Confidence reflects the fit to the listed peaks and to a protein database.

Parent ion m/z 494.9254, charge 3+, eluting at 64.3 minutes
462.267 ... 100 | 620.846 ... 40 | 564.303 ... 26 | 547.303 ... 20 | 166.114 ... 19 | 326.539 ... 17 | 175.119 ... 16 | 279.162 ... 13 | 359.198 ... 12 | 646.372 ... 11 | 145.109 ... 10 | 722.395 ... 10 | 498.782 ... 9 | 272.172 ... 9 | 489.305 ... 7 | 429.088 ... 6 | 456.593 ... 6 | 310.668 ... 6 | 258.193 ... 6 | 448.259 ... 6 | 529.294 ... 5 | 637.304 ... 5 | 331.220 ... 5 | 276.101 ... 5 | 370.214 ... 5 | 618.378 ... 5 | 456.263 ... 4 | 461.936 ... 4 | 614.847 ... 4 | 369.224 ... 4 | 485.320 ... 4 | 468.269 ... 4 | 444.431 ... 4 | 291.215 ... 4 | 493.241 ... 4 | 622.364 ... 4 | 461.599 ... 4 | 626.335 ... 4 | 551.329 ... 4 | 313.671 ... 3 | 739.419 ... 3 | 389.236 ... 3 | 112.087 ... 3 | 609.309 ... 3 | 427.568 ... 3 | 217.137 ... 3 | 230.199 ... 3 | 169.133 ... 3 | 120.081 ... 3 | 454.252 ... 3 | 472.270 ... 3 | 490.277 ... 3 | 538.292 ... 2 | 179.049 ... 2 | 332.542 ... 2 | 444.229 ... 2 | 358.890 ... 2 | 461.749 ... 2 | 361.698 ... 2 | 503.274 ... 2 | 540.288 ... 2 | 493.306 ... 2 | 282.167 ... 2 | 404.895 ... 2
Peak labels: R-NH3 immonium at 112.087, whole tag at 145.109, y(2)++ at 166.114, y(1) at 175.119, a(1) at 230.199, b(1) at 258.193, y(4)++ at 279.162, y(5)-H3PO4++ at 313.671, y(2) at 331.220, y(6)-H3PO4++ at 370.214, b(2) at 389.236, y(8)-H3PO4++ at 448.259, parent-H3PO4+++ at 462.267, b(3)-H2O at 472.270, b(3) at 490.277, y(9)-H3PO4++ at 498.782, b(4)-H2O at 529.294, y(4)-NH3 at 540.288, b(4) at 547.303, y(10)-H3PO4++ at 564.303, a(5) at 618.378, y(5)-H3PO4 at 626.335, b(5) at 646.372, y(6)-H3PO4 at 739.419
Possible identities: {"(itraq4)-LMTGVIS(ph)PERR": "almost certain"}
PTMs: an iTRAQ 4-plex tag on the N-terminus and phosphorylation on S7
Formula: C57[13C]3H108N18[15N]O20PS
Calculated mass: 1481.7547 Da
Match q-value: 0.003
Protein match: Maternal embryonic leucine zipper kinase (MELK, Q14680)
Position in protein: 492-502
Organism: Homo sapiens
Precursor neutral mass: 1481.754 Da
Order not shown by the fragments: I6-S7, P8-E9

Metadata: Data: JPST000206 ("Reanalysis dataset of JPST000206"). Sample organism: Homo sapiens. IMAC phosphopeptide enrichment, iTRAQ labelling (metastatic 116/117, parent 114/115), SCX fractionation, reversed-phase LC-MS/MS on LTQ Orbitrap Velos with HCD or CID fragmentation. Recorded for this sample: strain: HCT116; material: cells; extract: IMAC phosphopeptide enrichment; itraq mix: metastatic clone (116, 117) and non-metastatic parent clone (114, 115). enzyme=trypsin. Instrument | LTQ Orbitrap Velos.